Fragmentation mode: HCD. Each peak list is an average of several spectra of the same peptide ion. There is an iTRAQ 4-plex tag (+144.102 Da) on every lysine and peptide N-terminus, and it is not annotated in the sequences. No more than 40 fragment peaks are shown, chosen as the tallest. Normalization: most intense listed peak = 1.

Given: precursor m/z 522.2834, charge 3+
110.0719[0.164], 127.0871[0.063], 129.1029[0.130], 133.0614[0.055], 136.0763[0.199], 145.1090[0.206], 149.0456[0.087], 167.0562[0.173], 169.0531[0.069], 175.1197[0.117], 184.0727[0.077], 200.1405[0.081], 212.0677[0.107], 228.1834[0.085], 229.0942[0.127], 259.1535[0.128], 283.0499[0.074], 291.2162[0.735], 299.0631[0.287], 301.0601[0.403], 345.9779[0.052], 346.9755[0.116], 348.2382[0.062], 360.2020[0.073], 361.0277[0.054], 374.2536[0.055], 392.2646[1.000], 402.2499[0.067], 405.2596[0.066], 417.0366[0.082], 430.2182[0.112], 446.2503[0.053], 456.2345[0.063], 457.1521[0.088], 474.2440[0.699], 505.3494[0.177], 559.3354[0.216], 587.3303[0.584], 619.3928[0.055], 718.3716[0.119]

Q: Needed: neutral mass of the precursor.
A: Neutral mass = 3 × (m/z − 1.00728) = 1563.828 Da.

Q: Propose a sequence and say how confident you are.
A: NTNIMNNNITK
Posterior probability: 99%
Lower-ranked matches: none close

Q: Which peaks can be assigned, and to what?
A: {"y1": 291.2162, "y2": 392.2646, "y3": 505.3494, "y4": 619.3928, "b1": 259.1535, "b2": 360.2020, "b3": 474.2440, "b4": 587.3303, "b5": 718.3716, "y2-H2O": 374.2536, "b3-H2O": 456.2345, "a3": 446.2503, "a4": 559.3354, "NN internal": 229.0942, "tag ion": 145.1090}

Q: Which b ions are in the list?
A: b1, b2, b3, b4 and b5.

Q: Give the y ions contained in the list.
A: y1, y2, y3 and y4.

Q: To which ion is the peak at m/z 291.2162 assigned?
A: The signal at m/z 291.2162 corresponds to y1, namely the last residue (K), charge 1+.